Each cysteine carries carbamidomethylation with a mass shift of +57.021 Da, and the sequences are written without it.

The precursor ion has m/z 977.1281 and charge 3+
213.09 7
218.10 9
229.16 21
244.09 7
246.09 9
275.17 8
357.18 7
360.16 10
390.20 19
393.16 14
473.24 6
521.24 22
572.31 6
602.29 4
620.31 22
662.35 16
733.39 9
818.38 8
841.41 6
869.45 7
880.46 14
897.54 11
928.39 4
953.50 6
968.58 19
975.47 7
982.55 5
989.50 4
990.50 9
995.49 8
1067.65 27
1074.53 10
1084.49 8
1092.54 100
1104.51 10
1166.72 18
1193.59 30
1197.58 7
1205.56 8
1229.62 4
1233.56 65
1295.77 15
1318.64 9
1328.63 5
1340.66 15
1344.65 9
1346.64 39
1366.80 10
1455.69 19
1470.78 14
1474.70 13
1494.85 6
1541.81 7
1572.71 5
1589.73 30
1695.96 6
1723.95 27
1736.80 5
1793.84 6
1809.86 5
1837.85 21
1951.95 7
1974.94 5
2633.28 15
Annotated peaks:
- 213.09: int PD
- 218.10: a(2)
- 244.09: int QD
- 246.09: b(2)
- 275.17: y(3)
- 357.18: int LQD
- 360.16: int PDF
- 390.20: y(4)
- 393.16: b(3)
- 473.24: int PDFI
- 521.24: y(5)
- 572.31: int PDFIV
- 620.31: y(6)
- 662.35: b(5)
- 733.39: y(7)
- 880.46: y(8)
- 975.47: b(8)
- 995.49: y(9)
- 1074.53: y(10)-H2O
- 1092.54: y(10)
- 1104.51: b(9)
- 1193.59: y(11)
- 1205.56: a(10)
- 1233.56: b(10)
- 1318.64: a(11)
- 1328.63: b(11)-H2O
- 1340.66: y(12)
- 1346.64: b(11)
- 1455.69: y(13)
- 1474.70: b(12)
- 1572.71: b(13)-NH3
- 1589.73: b(13)
- 1736.80: b(14)
- 1809.86: a(15)
- 1837.85: b(15)
Top candidate: NMFIRPTDEELQDFTPDFIVMN(deam)GAK
Probability: 99%
Modified residues: deamidation on N22
Theoretical neutral mass: 2928.3674 Da
Share of listed intensity explained: 67%
Backbone bonds with an ion: 18 of 24
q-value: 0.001
Protein: Phosphoenolpyruvate carboxykinase (ATP) (pckA, A0A144KDG9)
Residues: 149-173
Organism: Enterobacter cloacae
Observed mass: 2928.362 Da
Order not fixed by the main ion series: N1-M2, I4-R5, P6-D8, G23-K25

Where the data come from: The sample was prepared from Enterobacter cloacae. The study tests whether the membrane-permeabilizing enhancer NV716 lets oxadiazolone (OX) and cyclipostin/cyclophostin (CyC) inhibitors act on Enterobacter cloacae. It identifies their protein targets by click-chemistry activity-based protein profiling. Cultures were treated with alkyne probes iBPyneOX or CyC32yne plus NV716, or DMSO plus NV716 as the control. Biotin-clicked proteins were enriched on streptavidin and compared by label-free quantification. Conditions of this sample: strain: ATCC 23355; material: cell lysate; extract: streptavidin enrichment of click-labelled proteins. Proteolytic enzyme: trypsin. Tandem mass spectra were obtained on Q Exactive Plus. Fragments with a clear isotope pattern were recalculated as singly charged ions.